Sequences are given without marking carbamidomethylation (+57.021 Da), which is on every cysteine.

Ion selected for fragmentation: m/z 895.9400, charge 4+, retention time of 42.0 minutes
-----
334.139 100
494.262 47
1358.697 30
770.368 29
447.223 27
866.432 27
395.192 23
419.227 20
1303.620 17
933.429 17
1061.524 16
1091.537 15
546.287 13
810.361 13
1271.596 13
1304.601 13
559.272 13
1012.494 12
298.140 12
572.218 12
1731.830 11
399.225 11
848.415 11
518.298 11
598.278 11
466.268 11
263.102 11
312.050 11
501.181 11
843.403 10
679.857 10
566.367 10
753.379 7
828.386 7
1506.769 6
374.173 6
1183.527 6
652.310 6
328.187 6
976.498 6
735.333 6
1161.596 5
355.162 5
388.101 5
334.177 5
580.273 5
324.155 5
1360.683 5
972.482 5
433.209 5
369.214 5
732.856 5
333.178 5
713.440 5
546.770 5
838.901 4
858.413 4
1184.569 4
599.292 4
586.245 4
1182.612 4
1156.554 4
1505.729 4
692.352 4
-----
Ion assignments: 333.178 is y3; 559.272 is y5; 770.368 is y7; 933.429 is y8; 1061.524 is y9; 1358.697 is y12; 679.857 is y12++; 753.379 is y13++; 1731.830 is y15; 866.432 is y15++; 972.482 is y17++; 1271.596 is y22++; 1012.494 is y27+++; 334.139 is b3; 447.223 is b4; 546.287 is b5; 1505.729 is b14-NH3; 419.227 is a4; 518.298 is a5; 263.102 is int FD; 298.140 is int PEA; 324.155 is int PPE; 328.187 is int DLV; 374.173 is int PEF; 395.192 is int PPEA; 494.262 is int PPEAV
Match: AFDLVPPEAVPEQ[Deamidated]KDPDPEFPTVKYPNPEEGK
Confidence: 0.90
Mass error: +0.3 ppm
Matched intensity: 63%
Protein match: Phosphopentomutase (PGM2, Q96G03)
Protein's organism: Homo sapiens
Measured neutral mass: 3579.731 Da

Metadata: The sample was obtained from Homo sapiens. Recorded for this sample: material: lung tissue; clinical group: lung squamous cell carcinoma tumor; method: label-free LC-MS/MS, Q Exactive, basic reversed-phase fractionation; fraction: bRPLC fraction 05. The peptides come from proteins digested with trypsin. Fragmentation technique: HCD.